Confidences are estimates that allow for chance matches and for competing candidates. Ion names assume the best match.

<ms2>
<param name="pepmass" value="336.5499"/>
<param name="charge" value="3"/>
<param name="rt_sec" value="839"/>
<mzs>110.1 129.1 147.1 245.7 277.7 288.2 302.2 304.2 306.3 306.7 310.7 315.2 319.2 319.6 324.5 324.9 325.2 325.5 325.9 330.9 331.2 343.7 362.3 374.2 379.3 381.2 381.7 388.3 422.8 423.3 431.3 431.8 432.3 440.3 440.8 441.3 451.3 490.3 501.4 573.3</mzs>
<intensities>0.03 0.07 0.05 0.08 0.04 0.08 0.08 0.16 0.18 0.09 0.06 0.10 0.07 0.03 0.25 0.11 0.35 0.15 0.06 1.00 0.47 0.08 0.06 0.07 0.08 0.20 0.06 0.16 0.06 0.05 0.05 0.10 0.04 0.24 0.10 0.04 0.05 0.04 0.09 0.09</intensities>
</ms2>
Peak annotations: precursor-H2O^3+ (330.9); y7^2+ (440.3); y3 (388.3); y5^2+ (315.2); y4 (501.4); b3 (379.3); b3-NH3 (362.3); b5^2+ (310.7); y1 (147.1); imm. H (110.1)
Call: KLHQLLQK
Assignment confidence: 0.99
Lower-ranked matches: none close
Calculated monoisotopic mass: 1006.6287 Da
Share of listed intensity explained: 36%
Cleavages seen: 5 of 7
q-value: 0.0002
Precursor neutral mass: 1006.628 Da

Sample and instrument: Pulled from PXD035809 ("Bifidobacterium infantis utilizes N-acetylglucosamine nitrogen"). The study covers Bifidobacterium longum subsp. infantis and Bifidobacterium longum subsp. infantis ATCC 15697 = JCM 1222 = DSM 20088. Sample details: strain: ATCC 15697 (UMA 272); material: cells; medium: modified MRS with L-cysteine 0.03% only; time: mid-exponential phase. Proteins were proteolysed with trypsin. Instrument used: Orbitrap Fusion. Expect fragment mass errors of up to 0.5 m/z.